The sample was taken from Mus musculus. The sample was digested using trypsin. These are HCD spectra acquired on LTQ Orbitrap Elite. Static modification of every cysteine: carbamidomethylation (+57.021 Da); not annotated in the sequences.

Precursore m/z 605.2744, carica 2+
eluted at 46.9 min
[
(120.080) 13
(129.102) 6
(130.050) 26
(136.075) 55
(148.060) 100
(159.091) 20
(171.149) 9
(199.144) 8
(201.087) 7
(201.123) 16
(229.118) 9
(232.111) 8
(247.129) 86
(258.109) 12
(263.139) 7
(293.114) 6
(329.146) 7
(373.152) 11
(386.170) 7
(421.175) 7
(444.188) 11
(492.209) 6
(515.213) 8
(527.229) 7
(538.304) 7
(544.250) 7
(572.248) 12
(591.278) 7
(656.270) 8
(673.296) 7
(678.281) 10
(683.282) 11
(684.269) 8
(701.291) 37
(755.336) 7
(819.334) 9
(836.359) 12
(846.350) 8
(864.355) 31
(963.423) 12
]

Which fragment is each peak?
148.060,y1 +E
247.129,y2 +V
373.152,b3 +WGE
444.188,b4 +A
572.248,b6 +GA
701.291,b7 +E
864.355,b8 +Y
963.423,b9 +V
130.050,y1-H2O
229.118,y2-H2O
683.282,b7-H2O
846.350,b8-H2O
544.250,a6
673.296,a7
836.359,a8
171.149,VV-CO internal
199.144,VV internal
201.087,EA internal
258.109,GEA internal
263.139,YV internal
293.114,EY internal
329.146,EAGA internal
421.175,GAEY internal
136.075,immonium Y
159.091,immonium W

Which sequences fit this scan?
WGEAGAEYVVE
Reliability: confident

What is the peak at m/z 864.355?
Peak at m/z 864.355, assigned b8: the first 8 residues (WGEAGAEY), charge 1+.

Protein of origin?
Glyceraldehyde-3-phosphate dehydrogenase (Gapdh, P16858), residues 85 to 95; the same sequence is also encoded elsewhere (other genes: 2).

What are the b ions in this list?
b3, b4, b6, b7, b8 and b9.

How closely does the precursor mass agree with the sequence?
The mass error is -0.6 ppm, as the calculated m/z is 605.2748.